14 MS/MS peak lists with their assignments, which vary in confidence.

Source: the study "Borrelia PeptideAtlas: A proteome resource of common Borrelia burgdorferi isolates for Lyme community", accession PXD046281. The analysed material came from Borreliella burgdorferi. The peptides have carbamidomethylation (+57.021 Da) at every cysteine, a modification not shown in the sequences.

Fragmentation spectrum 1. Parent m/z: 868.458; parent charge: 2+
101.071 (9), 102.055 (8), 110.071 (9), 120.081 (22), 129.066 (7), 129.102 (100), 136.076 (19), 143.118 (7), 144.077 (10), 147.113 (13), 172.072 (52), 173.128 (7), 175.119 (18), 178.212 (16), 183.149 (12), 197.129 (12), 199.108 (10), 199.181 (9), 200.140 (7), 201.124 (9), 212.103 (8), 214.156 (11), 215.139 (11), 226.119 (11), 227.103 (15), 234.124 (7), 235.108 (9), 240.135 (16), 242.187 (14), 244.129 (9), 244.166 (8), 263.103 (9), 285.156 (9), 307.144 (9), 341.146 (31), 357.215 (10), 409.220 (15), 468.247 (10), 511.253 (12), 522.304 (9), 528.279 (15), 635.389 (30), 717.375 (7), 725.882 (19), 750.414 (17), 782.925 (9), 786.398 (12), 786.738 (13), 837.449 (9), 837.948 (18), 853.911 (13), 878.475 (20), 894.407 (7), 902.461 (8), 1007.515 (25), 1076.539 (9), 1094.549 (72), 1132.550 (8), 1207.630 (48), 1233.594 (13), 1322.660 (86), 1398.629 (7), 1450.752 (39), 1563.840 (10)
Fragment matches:
* 175.12 = y1
* 409.22 = y3
* 522.30 = y4
* 635.39 = y5
* 750.41 = y6
* 878.48 = y7
* 1007.52 = y8
* 1094.55 = y9
* 1207.63 = y10
* 1322.66 = y11
* 1450.75 = y12
* 725.88 = y12++
* 1563.84 = y13
* 1076.54 = y9-H2O
* 173.13 = internal LS-CO
* 201.12 = internal LS
* 235.11 = internal FS
* 242.19 = internal IK
* 244.13 = internal KD
* 357.22 = internal IKD
* 101.07 = immonium Q
* 102.06 = immonium E
* 120.08 = immonium F
Sequence: [Acetyl]-Q[Deamidated]IKDLSEQDIIFSR picked at isotope +1
Confidence in the match: 55%
Next best: [Acetyl]-QIKDLSEQDIIFSR picked at isotope +2, probability 35%
The extra dalton could be deamidation or an isotope peak.

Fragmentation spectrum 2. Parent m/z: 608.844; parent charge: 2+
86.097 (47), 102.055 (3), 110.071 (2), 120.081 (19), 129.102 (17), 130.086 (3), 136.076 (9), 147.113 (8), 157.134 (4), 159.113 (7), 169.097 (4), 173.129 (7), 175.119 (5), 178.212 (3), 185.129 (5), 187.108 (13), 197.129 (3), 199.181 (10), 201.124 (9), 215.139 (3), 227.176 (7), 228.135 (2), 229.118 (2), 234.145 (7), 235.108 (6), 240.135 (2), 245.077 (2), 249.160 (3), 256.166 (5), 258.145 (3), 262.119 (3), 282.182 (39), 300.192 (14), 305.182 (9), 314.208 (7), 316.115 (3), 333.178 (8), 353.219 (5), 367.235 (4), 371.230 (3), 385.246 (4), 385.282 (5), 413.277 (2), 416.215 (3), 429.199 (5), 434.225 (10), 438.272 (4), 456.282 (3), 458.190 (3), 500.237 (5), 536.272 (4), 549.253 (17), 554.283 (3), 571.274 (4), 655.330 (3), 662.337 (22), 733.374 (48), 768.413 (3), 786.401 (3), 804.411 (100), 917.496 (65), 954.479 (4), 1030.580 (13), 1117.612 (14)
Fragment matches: -
Sequence: none found

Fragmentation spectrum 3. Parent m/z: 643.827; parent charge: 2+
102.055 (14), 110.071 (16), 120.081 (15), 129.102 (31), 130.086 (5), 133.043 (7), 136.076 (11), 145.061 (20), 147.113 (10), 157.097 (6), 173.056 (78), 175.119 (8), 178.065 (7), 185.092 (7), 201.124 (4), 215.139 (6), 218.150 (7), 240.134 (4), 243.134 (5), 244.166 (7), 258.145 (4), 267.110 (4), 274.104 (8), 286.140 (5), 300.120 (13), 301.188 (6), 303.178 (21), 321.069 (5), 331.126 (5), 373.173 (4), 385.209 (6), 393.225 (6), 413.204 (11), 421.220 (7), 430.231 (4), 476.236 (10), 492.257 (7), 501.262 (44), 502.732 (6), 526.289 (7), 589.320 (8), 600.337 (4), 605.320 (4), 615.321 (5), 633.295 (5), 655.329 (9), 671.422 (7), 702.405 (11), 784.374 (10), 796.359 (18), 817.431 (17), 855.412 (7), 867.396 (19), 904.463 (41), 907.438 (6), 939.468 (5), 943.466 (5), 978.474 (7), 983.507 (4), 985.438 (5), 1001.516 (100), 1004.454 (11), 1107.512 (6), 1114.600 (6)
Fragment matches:
* 147.11 = y1
* 218.15 = y2
* 476.24 = y4
* 589.32 = y5
* 702.41 = y6
* 817.43 = y7
* 904.46 = y8
* 1001.52 = y9
* 501.26 = y9++
* 1114.60 = y10
* 939.47 = b8
* 129.10 = y1-H2O
* 130.09 = y1-NH3
* 201.12 = y2-NH3
* 983.51 = y9-H2O
* 492.26 = y9-H2O++
* 300.12 = internal PSD
* 413.20 = internal IPSD
* 526.29 = internal PSDLL
* 655.33 = internal PSDLLE
* 102.06 = immonium E
Sequence: [Acetyl]-EIPSDLLEEAK picked at isotope +1
Confidence in the match: 90%

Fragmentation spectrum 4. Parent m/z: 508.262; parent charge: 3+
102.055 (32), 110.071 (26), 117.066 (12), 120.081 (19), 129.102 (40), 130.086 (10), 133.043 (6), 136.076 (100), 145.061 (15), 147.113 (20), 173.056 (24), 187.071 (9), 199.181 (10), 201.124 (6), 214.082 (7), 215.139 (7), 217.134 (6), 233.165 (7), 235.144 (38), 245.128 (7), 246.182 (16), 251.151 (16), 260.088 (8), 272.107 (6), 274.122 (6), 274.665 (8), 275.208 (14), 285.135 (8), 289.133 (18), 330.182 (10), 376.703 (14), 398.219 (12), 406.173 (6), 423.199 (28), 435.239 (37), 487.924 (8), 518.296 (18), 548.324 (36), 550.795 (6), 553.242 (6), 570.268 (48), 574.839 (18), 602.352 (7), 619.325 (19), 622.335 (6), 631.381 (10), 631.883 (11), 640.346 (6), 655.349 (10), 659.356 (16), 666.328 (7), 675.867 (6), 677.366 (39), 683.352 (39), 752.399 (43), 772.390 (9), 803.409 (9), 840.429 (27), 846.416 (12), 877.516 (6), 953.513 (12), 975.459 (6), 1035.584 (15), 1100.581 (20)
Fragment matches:
* 147.11 = y1
* 275.21 = y2
* 435.24 = y3
* 548.32 = y4
* 274.67 = y4++
* 677.37 = y5
* 840.43 = y6
* 953.51 = y7
* 1100.58 = y8
* 550.80 = y8++
* 619.33 = y9++
* 675.87 = y10++
* 129.10 = y1-H2O
* 130.09 = y1-NH3
* 659.36 = y5-H2O
* 330.18 = y5-H2O++
* 251.15 = internal LH
* 274.12 = internal IC
* 285.14 = internal HF
* 289.13 = internal CK
* 398.22 = internal LHF
* 102.06 = immonium E
* 110.07 = immonium H
* 120.08 = immonium F
* 133.04 = immonium C(cam)
* 136.08 = immonium Y
Sequence: [Acetyl]-ELHFLYEICKK picked at isotope +1
Confidence in the match: 90%

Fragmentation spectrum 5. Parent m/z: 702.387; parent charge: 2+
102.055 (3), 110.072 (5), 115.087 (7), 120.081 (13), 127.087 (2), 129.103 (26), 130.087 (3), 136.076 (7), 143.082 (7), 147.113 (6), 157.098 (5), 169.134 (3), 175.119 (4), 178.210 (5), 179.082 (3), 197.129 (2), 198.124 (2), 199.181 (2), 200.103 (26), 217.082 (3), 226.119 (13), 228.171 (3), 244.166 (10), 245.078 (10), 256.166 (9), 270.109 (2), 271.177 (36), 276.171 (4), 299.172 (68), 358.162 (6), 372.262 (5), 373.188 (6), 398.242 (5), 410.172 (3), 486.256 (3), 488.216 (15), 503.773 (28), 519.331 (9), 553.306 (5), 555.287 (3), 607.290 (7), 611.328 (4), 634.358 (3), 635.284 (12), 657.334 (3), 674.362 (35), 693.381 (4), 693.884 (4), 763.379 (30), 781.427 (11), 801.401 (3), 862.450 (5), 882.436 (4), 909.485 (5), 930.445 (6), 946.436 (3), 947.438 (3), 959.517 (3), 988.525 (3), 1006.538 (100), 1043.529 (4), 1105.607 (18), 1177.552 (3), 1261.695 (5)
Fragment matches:
* 147.11 = y1
* 244.17 = y2
* 372.26 = y3
* 519.33 = y4
* 634.36 = y5
* 781.43 = y6
* 909.49 = y7
* 1006.54 = y8
* 503.77 = y8++
* 1105.61 = y9
* 553.31 = y9++
* 1261.70 = y11
* 129.10 = y1-H2O
* 130.09 = y1-NH3
* 988.53 = y8-H2O
* 693.38 = precursor-NH3++
* 256.17 = internal GVV
* 373.19 = internal PQF
* 410.17 = internal FDF
* 488.22 = internal PQFD
* 635.28 = internal PQFDF
* 763.38 = internal PQFDFK
* 120.08 = immonium F
* 693.88 = precursor-NH3++ M+1
Sequence: [Acetyl]-VGVVPQFDFKPK picked at isotope +1
Confidence in the match: 90%

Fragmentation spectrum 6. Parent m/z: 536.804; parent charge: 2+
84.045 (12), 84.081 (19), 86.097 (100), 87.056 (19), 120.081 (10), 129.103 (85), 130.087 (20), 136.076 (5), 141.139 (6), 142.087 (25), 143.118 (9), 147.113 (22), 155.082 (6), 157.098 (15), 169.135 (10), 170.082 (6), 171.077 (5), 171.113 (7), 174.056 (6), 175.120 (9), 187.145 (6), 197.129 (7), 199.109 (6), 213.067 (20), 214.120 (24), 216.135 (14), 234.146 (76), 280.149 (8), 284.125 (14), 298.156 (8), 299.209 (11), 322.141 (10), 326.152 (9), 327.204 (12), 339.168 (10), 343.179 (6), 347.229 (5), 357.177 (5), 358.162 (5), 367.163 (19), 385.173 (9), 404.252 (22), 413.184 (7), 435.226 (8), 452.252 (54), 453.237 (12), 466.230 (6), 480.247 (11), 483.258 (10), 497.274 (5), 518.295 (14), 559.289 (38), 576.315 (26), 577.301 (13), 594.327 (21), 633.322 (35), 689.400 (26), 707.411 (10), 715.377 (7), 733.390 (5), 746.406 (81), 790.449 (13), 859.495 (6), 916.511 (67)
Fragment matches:
* 175.12 = y1
* 518.30 = y4
* 633.32 = y5
* 746.41 = y6
* 859.50 = y7
* 916.51 = y8
* 358.16 = internal IDE
* 84.05 = immonium E-H2O
* 86.10 = immonium L/I
Sequence: [Acetyl]-IGIIDEITR picked at isotope +1
Confidence in the match: 90%

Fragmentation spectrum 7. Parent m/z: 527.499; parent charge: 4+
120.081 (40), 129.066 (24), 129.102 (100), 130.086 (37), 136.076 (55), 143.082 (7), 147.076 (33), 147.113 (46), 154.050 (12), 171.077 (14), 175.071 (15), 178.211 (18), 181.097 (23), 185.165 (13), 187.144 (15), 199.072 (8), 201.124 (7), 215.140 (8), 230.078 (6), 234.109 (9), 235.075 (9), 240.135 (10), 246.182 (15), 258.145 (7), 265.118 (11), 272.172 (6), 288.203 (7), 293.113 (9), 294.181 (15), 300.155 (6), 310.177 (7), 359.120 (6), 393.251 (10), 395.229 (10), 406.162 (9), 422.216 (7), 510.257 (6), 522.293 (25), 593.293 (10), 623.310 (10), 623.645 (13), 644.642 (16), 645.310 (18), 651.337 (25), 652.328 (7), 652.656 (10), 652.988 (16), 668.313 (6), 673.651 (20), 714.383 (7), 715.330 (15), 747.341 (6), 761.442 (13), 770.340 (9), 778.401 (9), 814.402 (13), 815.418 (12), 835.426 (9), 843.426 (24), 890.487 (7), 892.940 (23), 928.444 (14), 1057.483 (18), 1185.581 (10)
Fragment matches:
* 147.11 = y1
* 246.18 = y2
* 393.25 = y3
* 522.29 = y4
* 651.34 = y5
* 814.40 = y6
* 928.44 = y7
* 1057.48 = y8
* 1185.58 = y9
* 593.29 = y9++
* 778.40 = y12++
* 835.43 = y13++
* 892.94 = y14++
* 644.64 = y15+++
* 673.65 = y16+++
* 175.07 = b2
* 129.10 = y1-H2O
* 130.09 = y1-NH3
* 147.08 = a2
* 230.08 = internal DN
* 235.08 = internal SM[Oxidation]
* 240.14 = internal EK-H2O
* 258.15 = internal EK
* 265.12 = internal YE-CO
* 293.11 = internal YE
* 359.12 = internal DNE
* 406.16 = internal EEF
* 120.08 = immonium F
* 136.08 = immonium Y
* 815.42 = y6 M+1
Sequence: SSM[Oxidation]DNEKIKENYEEFVK picked at isotope +1
Confidence in the match: 99%

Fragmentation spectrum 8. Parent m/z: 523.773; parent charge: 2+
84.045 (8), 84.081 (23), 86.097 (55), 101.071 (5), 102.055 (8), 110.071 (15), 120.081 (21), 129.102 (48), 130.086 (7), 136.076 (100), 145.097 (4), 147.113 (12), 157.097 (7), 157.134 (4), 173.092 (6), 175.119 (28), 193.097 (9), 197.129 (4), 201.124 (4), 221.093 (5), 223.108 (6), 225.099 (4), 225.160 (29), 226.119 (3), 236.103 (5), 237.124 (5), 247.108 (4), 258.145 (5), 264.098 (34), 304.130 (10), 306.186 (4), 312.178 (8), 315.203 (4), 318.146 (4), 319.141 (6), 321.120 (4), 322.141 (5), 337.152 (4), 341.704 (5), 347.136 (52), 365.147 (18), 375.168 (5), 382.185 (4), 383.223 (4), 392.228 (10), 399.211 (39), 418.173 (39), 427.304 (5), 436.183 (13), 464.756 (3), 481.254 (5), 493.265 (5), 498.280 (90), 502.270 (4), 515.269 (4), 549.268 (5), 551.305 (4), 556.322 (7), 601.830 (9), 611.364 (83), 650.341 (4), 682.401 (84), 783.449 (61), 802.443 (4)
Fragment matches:
* 175.12 = y1
* 312.18 = y2
* 399.21 = y3
* 498.28 = y4
* 611.36 = y5
* 306.19 = y5++
* 682.40 = y6
* 341.70 = y6++
* 783.45 = y7
* 392.23 = y7++
* 382.19 = y3-NH3
* 481.25 = y4-NH3
* 383.22 = y7-H2O++
* 464.76 = y8-H2O++
* 145.10 = internal TA-CO
* 173.09 = internal TA
* 225.10 = internal SH
* 86.10 = immonium L/I
* 110.07 = immonium H
* 136.08 = immonium Y
Sequence: [Acetyl]-GYTAIVSHR picked at isotope +1
Confidence in the match: 90%

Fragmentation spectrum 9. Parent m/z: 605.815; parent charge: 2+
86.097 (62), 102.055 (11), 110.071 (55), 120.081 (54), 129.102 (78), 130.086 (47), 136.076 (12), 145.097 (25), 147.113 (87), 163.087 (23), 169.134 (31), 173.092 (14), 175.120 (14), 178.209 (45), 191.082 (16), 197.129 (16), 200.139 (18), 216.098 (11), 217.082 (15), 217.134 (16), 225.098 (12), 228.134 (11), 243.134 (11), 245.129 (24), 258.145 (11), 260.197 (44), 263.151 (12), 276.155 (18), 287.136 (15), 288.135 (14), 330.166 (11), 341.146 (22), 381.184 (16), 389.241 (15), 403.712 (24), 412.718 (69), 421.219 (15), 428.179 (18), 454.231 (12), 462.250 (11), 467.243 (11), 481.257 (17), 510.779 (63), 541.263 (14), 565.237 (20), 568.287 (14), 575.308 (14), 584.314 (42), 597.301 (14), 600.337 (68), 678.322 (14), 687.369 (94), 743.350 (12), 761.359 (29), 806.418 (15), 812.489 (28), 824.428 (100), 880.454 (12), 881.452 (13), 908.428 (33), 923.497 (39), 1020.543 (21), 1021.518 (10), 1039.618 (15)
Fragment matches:
* 147.11 = y1
* 260.20 = y2
* 389.24 = y3
* 600.34 = y5
* 687.37 = y6
* 824.43 = y7
* 412.72 = y7++
* 923.50 = y8
* 462.25 = y8++
* 1020.54 = y9
* 510.78 = y9++
* 129.10 = y1-H2O
* 130.09 = y1-NH3
* 806.42 = y7-H2O
* 403.71 = y7-H2O++
* 169.13 = internal PV-CO
* 197.13 = internal PV
* 225.10 = internal HS
* 243.13 = internal EI
* 341.15 = internal PNE
* 421.22 = internal PVHS
* 428.18 = internal SPNE
* 454.23 = internal PNEI
* 86.10 = immonium L/I
* 102.06 = immonium E
* 110.07 = immonium H
* 120.08 = immonium F
Sequence: [Acetyl]-FPVHSPNEIK picked at isotope +1
Confidence in the match: 99%

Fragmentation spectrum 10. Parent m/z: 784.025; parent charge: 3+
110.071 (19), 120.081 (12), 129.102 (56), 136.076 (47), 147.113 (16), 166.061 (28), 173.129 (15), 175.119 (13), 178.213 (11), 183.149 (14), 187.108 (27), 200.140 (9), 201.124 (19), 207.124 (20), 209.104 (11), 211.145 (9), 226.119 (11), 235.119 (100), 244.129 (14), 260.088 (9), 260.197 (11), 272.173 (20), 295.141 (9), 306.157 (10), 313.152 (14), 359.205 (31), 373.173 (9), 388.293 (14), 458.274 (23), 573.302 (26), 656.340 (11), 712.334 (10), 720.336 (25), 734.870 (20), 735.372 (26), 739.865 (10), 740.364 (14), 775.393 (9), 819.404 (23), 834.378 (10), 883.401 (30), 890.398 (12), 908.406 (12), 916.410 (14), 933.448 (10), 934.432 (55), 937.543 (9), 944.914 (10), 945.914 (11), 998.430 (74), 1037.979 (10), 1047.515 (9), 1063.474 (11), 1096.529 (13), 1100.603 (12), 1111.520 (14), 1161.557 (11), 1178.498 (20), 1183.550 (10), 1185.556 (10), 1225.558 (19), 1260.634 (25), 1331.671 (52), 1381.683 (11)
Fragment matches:
* 175.12 = y1
* 272.17 = y2
* 359.21 = y3
* 458.27 = y4
* 573.30 = y5
* 720.34 = y6
* 883.40 = y7
* 998.43 = y8
* 1111.52 = y9
* 1225.56 = y10
* 712.33 = y12++
* 201.12 = b2
* 373.17 = b4
* 656.34 = y6-CH4SO
* 819.40 = y7-CH4SO
* 934.43 = y8-CH4SO
* 1047.52 = y9-CH4SO
* 1161.56 = y10-CH4SO
* 908.41 = b9-H2O
* 173.13 = a2
* 260.09 = internal SGD
* 295.14 = internal PTN-H2O
* 313.15 = internal PTN
* 136.08 = immonium Y
Sequence: ISGDYTTTSPTNIDYM[Oxidation]DVSPR picked at isotope +1
Confidence in the match: 99%

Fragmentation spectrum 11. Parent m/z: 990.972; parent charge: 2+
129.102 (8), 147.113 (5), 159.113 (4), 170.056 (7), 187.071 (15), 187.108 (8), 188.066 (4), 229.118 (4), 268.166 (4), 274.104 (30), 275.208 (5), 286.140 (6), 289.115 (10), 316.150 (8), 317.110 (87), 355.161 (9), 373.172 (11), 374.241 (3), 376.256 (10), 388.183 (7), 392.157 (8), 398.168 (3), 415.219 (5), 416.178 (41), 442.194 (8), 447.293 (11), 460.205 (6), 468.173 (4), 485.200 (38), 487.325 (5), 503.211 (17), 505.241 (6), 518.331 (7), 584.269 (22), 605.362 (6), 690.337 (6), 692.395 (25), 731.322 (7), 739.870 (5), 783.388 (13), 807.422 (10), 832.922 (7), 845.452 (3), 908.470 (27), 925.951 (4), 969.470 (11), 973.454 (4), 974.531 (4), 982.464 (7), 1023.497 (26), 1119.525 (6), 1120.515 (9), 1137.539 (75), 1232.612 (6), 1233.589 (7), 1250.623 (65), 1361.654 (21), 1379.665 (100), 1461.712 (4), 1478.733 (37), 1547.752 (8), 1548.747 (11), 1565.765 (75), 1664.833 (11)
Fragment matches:
* 147.11 = y1
* 275.21 = y2
* 376.26 = y3
* 447.29 = y4
* 518.33 = y5
* 605.36 = y6
* 692.40 = y7
* 807.42 = y8
* 908.47 = y9
* 1023.50 = y10
* 1137.54 = y11
* 1250.62 = y12
* 1379.67 = y13
* 690.34 = y13++
* 1478.73 = y14
* 739.87 = y14++
* 1565.77 = y15
* 783.39 = y15++
* 1664.83 = y16
* 832.92 = y16++
* 925.95 = y18++
* 187.07 = b2
* 129.10 = y1-H2O
* 1119.53 = y11-H2O
* 1120.52 = y11-NH3
* 1232.61 = y12-H2O
* 1233.59 = y12-NH3
* 1361.65 = y13-H2O
* 1461.71 = y14-NH3
* 1547.75 = y15-H2O
* 1548.75 = y15-NH3
* 159.11 = internal VS-CO
* 187.11 = internal VS
* 229.12 = internal EV
* 286.14 = internal GEV
* 316.15 = internal EVS
* 373.17 = internal GEVS
* 415.22 = internal EVSV
Sequence: [Acetyl]-SGEVSVELNDTDSSAATKK picked at isotope +1
Confidence in the match: 99%

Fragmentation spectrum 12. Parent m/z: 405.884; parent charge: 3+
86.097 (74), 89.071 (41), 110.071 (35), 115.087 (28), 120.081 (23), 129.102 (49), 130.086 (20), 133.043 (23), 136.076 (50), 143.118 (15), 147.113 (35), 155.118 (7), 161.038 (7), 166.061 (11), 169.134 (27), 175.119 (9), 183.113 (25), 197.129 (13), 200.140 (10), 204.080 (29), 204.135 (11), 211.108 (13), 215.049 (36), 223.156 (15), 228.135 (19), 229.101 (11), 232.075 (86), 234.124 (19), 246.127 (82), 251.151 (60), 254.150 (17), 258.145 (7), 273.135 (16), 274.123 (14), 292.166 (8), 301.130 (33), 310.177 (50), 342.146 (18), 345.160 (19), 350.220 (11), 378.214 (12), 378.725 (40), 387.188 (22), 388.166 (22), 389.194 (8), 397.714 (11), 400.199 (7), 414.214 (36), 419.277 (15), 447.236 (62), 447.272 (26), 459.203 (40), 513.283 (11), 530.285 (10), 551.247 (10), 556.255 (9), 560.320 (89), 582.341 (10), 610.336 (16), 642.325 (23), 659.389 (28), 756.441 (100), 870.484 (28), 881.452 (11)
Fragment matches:
* 147.11 = y1
* 310.18 = y2
* 447.24 = y3
* 560.32 = y4
* 659.39 = y5
* 756.44 = y6
* 378.73 = y6++
* 870.48 = y7
* 232.08 = b2
* 345.16 = b3
* 459.20 = b4
* 556.26 = b5
* 129.10 = y1-H2O
* 130.09 = y1-NH3
* 292.17 = y2-H2O
* 204.08 = a2
* 169.13 = internal PV-CO
* 197.13 = internal PV
* 200.14 = internal IN-CO
* 223.16 = internal LH-CO
* 228.14 = internal IN
* 246.13 = internal CI-CO
* 251.15 = internal LH
* 273.14 = internal HY-CO
* 274.12 = internal CI
* 301.13 = internal HY
* 350.22 = internal VLH
* 388.17 = internal CIN
* 414.21 = internal LHY
* 447.27 = internal PVLH
* 513.28 = internal VLHY
* 610.34 = internal PVLHY
* 86.10 = immonium L/I
* 110.07 = immonium H
* 133.04 = immonium C(cam)
* 136.08 = immonium Y
Sequence: ACINPVLHYK picked at isotope +1
Confidence in the match: 99%

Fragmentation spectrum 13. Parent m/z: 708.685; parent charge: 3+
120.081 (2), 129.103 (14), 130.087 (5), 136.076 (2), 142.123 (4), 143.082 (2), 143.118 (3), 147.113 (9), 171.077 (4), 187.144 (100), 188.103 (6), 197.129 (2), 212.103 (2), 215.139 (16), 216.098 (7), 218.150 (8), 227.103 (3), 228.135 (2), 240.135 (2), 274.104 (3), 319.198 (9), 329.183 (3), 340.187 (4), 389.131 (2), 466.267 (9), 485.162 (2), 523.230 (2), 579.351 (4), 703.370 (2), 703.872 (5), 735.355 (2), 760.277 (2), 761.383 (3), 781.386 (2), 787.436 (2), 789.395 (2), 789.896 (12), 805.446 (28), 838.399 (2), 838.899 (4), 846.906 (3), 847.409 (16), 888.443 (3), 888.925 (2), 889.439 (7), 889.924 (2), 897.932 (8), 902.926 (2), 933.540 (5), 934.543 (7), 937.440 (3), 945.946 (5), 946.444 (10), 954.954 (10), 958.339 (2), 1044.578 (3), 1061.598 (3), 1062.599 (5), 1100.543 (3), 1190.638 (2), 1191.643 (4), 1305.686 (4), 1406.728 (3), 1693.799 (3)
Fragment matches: -
Sequence: unassigned

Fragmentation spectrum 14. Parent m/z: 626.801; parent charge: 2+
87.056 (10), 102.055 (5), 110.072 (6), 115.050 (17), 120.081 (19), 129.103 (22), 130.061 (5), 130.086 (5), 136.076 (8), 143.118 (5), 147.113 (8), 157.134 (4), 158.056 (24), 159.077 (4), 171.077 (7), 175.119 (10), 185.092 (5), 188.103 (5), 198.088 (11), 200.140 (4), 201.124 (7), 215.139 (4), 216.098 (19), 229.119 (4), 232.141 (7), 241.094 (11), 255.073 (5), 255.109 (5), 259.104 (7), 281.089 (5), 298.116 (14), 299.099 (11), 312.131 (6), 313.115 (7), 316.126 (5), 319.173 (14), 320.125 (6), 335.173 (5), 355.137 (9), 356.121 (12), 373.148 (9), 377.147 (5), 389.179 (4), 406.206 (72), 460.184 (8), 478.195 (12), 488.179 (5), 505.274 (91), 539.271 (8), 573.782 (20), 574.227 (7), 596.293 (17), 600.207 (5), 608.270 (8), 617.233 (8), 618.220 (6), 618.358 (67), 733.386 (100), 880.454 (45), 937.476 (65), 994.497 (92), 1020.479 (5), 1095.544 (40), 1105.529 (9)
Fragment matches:
* 175.12 = y1
* 232.14 = y2
* 319.17 = y3
* 406.21 = y4
* 505.27 = y5
* 618.36 = y6
* 733.39 = y7
* 880.45 = y8
* 937.48 = y9
* 994.50 = y10
* 1095.54 = y11
* 389.18 = y4-NH3
* 539.27 = y11-H2O++
* 87.06 = internal GG-CO
* 115.05 = internal GG
* 159.08 = internal TG
* 198.09 = internal TGG-H2O
* 201.12 = internal DI-CO
* 216.10 = internal TGG
* 229.12 = internal DI
* 320.13 = internal GFD
* 377.15 = internal GGFD
* 120.08 = immonium F
Sequence: [Acetyl]-N[Deamidated]TGGFDIVSSGR
Confidence in the match: 70%
Next best: [Acetyl]-NTGGFDIVSSGR picked at isotope +1, probability 20%
The extra dalton could be deamidation or an isotope peak.